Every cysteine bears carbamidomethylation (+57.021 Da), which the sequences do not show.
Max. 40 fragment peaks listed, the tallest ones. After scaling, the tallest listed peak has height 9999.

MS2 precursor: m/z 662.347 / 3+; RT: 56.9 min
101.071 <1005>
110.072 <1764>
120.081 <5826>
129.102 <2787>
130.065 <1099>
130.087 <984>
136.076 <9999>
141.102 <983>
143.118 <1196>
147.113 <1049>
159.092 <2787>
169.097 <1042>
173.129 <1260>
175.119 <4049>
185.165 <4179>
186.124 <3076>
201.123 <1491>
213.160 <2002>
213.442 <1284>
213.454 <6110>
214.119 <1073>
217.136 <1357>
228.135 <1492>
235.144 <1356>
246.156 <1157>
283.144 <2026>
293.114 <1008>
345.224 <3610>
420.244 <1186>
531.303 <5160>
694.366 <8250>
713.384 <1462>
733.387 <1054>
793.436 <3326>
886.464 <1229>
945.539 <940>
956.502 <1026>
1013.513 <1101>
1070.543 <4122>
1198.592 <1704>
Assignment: VLSGLGLM(ox)GAGGYVYWVAR (99%)
PTMs: oxidation on M8; Molecular formula: C92H141N23O24S; Calculated mass: 1984.0241 Da; Explained intensity: 58%; Bond coverage: 11 of 18; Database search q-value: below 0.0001; Observed mass: 1984.019 Da; Order not fixed by the main ion series: V1-L2, S3-M8, G9-A10
Marked peaks: 136.08 imm Y, 159.09 imm W, 173.13 internal-LS-CO, 175.12 y1, 185.17 a2, 201.12 internal-LS, 213.16 b2, 228.14 internal-GLG, 246.16 y2, 345.22 y3, 531.30 y4, 694.37 y5, 793.44 y6, 956.50 y7, 1013.51 y8, 1070.54 y9, 1198.59 y11

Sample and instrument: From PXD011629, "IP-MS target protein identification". Proteolysis was carried out with trypsin. Ions fragmented via HCD.